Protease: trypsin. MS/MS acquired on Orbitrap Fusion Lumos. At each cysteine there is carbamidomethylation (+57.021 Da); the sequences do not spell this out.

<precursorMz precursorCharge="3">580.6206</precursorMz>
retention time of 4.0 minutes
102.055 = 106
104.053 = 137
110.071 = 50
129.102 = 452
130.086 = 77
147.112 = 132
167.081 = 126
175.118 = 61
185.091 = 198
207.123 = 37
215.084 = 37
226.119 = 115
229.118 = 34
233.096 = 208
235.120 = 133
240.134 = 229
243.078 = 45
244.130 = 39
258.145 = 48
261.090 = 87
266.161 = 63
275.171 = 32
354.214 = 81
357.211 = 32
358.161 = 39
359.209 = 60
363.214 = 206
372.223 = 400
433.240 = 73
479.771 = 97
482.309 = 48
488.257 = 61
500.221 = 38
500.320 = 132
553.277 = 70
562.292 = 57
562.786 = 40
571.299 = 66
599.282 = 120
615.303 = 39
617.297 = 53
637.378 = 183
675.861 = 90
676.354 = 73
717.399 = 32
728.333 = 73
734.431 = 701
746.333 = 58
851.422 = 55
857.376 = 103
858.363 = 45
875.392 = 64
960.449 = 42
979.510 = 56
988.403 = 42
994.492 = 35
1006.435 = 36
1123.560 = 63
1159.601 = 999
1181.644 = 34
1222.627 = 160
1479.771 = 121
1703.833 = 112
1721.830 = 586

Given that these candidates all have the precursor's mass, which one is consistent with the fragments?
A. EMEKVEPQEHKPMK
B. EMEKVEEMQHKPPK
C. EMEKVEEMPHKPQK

Choose C, EMEKVEEMPHKPQK. Matches (b and y ions) = 9 for A, 13 for B and 17 for C.

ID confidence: 0.99
Fragment annotation: y1 (147.112), y2 (275.171), y3 (372.223), y4 (500.320), y5 (637.378), y6 (734.431), y7²⁺ (433.240), y9 (1123.560), y9²⁺ (562.292), y10 (1222.627), y11²⁺ (675.861), y12 (1479.771), b2 (261.090), b5 (617.297), b6 (746.333), b7 (875.392), b8 (1006.435), y1-H2O (129.102), y1-NH3 (130.086), y2-NH3 (258.145), y3-H2O (354.214), y4-H2O (482.309), y6-NH3 (717.399), y6-NH3²⁺ (359.209), y9-H2O²⁺ (553.277), b2-H2O (243.078), b4-H2O (500.221), b5-H2O (599.282), b6-H2O (728.333), b7-H2O (857.376), b7-NH3 (858.363), b8-H2O (988.403), a1 (102.055), a2 (233.096), internal PH-CO (207.123), internal PQ (226.119), internal VE (229.118), internal PH (235.120), internal HK (266.161), internal EKV (357.211), internal VEE (358.161), internal PHK (363.214), internal MEKV (488.257), imm(M) (104.053), imm(H) (110.071)